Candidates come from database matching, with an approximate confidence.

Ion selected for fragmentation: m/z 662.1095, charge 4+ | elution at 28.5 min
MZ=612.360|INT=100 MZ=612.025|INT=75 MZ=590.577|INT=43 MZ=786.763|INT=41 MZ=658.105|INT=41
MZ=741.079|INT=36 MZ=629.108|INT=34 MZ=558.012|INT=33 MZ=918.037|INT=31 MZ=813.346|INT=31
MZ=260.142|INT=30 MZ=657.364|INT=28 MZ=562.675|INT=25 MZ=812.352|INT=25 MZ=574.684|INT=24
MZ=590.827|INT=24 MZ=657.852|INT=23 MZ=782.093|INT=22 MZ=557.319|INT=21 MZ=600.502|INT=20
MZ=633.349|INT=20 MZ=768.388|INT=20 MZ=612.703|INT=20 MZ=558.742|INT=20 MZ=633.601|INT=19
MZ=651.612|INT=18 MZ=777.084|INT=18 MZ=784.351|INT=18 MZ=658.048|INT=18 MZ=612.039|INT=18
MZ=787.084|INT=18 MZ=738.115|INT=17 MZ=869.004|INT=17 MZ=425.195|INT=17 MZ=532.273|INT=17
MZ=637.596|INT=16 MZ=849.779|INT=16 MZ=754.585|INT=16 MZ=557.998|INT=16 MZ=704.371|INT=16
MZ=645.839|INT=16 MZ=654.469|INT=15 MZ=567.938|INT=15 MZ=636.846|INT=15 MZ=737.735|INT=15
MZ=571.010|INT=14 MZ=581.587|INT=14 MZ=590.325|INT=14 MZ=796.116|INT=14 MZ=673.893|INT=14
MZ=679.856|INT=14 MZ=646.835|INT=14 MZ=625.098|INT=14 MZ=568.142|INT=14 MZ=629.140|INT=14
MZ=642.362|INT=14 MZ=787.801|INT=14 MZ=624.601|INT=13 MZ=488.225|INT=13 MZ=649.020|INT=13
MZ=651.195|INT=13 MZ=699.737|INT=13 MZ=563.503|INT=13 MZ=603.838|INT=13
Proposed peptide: TWHYSHPPLLERLQALKNAKQD
P(correct): 0.60
Not ruled out: something else [0.40]
Observed mass: 2644.409 Da
Annotation: y(16)+++ 13C 612.360 | y(16)+++ 612.025 | y(20)+++ 786.763 | p-NH3++++ 13C 658.105 | y(19)+++ 741.079 | a(2) 260.142 | b(6) 812.352 | p-NH3++++ 657.852 | a(6) 784.351 | y(15)++ 869.004 | b(3) 425.195 | y(21)++++ 636.846 | y(20)++++ 590.325

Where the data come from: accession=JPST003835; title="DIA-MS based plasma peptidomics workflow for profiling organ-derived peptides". Sample source (organism): Mus musculus. Sample details: material: liver; extract: endogenous peptide extract. No protease was used to prepare these peptides. Recorded on timsTOF HT.